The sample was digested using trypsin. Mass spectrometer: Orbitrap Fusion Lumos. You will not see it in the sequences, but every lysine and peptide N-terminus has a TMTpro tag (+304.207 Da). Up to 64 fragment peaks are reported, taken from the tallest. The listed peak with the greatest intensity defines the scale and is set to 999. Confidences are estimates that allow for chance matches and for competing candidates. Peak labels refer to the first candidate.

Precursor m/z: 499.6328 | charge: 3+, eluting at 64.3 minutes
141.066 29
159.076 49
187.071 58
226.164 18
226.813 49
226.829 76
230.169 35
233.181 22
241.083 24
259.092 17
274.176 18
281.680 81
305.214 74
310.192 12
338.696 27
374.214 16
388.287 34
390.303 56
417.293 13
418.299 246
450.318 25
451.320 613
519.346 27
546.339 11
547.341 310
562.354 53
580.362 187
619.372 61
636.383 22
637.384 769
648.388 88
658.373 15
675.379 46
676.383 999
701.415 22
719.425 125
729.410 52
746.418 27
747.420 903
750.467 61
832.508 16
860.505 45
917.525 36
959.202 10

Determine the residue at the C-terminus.
Lysine (K).

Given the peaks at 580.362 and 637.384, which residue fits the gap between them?
Here the gap is 57.022, a match for glycine (G) with its residue mass of 57.021.

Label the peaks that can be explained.
451.320 is y(1) | 226.164 is y(1)++ | 580.362 is y(2) | 637.384 is y(3) | 750.467 is y(4) | 418.299 is b(1) | 547.341 is b(2) | 676.383 is b(3) | 747.420 is b(4) | 860.505 is b(5) | 917.525 is b(6) | 562.354 is y(2)-H2O | 281.680 is y(2)-H2O++ | 619.372 is y(3)-H2O | 310.192 is y(3)-H2O++ | 658.373 is b(3)-H2O | 729.410 is b(4)-H2O | 390.303 is a(1) | 519.346 is a(2) | 648.388 is a(3) | 719.425 is a(4) | 832.508 is a(5) | 159.076 is internal GE-CO | 187.071 is internal GE | 241.083 is internal EE-H2O | 259.092 is internal EE | 305.214 is whole tag

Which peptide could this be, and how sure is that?
IEEALGEK (almost certain, 99%)

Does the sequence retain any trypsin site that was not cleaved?
There are none.

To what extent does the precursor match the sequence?
Expected m/z 499.6320; deviation +1.5 ppm.